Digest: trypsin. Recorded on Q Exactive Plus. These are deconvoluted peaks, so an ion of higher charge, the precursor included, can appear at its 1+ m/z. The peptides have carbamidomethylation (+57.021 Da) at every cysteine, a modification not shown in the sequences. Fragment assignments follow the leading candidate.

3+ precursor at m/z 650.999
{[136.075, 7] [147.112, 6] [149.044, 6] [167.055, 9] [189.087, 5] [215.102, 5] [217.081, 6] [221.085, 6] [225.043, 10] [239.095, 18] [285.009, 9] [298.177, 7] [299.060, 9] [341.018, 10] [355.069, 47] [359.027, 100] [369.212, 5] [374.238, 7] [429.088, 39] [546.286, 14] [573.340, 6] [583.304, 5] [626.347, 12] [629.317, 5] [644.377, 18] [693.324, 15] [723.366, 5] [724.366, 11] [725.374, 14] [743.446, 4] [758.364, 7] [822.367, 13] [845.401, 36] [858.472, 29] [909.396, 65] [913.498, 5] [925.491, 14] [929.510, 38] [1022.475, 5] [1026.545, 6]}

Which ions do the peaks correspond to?
147.112 = y1 | 374.238 = y3 | 546.286 = y5 | 693.324 = y6 | 822.367 = y7 | 909.396 = y8 | 1022.475 = y9 | 573.340 = b5 | 644.377 = b6 | 743.446 = b7 | 858.472 = b8 | 929.510 = b9 | 758.364 = y7-CH4SO | 845.401 = y8-CH4SO | 298.177 = internal PSI | 369.212 = internal PSIA | 583.304 = internal PSIAVD

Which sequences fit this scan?
KFPSIAVDAISEM(+15.99)GDNLK [99%]

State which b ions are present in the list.
b5, b6, b7, b8 and b9.

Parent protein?
Thioredoxin peroxidase (SAMN05444388_106147, A0A1M5Q1A2), residues 7 to 24; number of other genes with the same peptide: 1.

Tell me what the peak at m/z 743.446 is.
Identity of m/z 743.446: b7 - the first 7 residues (KFPSIAV), charge 1+.